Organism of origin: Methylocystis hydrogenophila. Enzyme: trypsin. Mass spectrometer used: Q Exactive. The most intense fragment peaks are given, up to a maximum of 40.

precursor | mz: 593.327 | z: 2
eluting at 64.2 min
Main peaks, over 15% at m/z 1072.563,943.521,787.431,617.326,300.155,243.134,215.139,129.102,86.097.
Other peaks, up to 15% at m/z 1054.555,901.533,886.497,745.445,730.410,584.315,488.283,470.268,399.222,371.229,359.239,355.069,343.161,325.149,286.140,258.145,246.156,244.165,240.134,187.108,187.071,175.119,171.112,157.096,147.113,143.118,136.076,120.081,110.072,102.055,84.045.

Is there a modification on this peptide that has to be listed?
No, none to report.

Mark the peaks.
y1+ 175.119, y2+ 246.156, y3+ 359.239, y4+ 488.283, y5+ 617.326, y6+ 730.410, y7+ 787.431, y8+ 886.497, y9+ 943.521, y10+ 1072.563, b2+ 243.134, b3+ 300.155, b4+ 399.222, y4-H2O+ 470.268, y10-H2O+ 1054.555, a2+ 215.139, a4+ 371.229, GV-CO internal 129.102, GL-CO internal 143.118, GV internal 157.096, GL internal 171.112, EG internal 187.071, EGV internal 286.140, EGVG internal 343.161, E-H2O immonium 84.045, L/I immonium 86.097, E immonium 102.055

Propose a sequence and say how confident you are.
IEGVGLEEIAR - 0.99

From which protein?
Glutamate synthase large subunit (gltB, A0ABX6ELV5, Methylocystis rosea), residues 787 to 797 (other genes whose proteins hold it: 1).

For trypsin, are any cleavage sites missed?
Zero missed sites.

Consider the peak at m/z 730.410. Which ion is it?
At m/z 730.410: y6+, corresponding to the last 6 residues (LEEIAR), charge 1+.

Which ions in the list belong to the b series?
b2, b3 and b4.